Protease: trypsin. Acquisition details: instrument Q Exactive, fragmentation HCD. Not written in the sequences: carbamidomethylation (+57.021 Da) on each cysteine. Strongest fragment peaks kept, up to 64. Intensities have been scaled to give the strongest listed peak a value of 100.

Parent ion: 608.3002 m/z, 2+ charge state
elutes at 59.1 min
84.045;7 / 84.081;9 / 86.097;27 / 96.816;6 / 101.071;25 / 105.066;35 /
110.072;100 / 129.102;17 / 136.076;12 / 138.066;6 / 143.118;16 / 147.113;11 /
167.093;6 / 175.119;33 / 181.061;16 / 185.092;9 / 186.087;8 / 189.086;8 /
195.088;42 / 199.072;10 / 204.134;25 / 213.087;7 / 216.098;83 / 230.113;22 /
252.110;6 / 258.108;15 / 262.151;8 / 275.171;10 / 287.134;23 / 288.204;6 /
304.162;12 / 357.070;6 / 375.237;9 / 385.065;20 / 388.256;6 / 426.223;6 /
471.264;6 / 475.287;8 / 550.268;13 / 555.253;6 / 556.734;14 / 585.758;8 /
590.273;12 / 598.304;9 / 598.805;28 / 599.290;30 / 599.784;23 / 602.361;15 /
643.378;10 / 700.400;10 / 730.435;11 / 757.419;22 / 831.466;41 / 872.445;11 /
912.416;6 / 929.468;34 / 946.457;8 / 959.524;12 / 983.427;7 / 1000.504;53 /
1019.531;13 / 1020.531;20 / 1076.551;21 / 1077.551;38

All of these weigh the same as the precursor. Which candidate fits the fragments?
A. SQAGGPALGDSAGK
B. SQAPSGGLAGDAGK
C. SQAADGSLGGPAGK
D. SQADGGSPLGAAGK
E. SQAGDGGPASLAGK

Answer: E

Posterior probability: 99%
Ion assignments:
immonium Q-NH3: 84.045
immonium K-NH3: 84.081
immonium L/I: 86.097
immonium Q: 101.071
y1-H2O+: 129.102
y1+: 147.113
b2-NH3+: 199.072
y2+: 204.134
b2+: 216.098
y3+: 275.171
b3+: 287.134
y4+: 388.256
y5+: 475.287
parent-H2O++: 599.290
parent-NH3++: 599.784
y7+: 643.378
y8+: 700.400
y9+: 757.419
y10+: 872.445
y11+: 929.468
y12+: 1000.504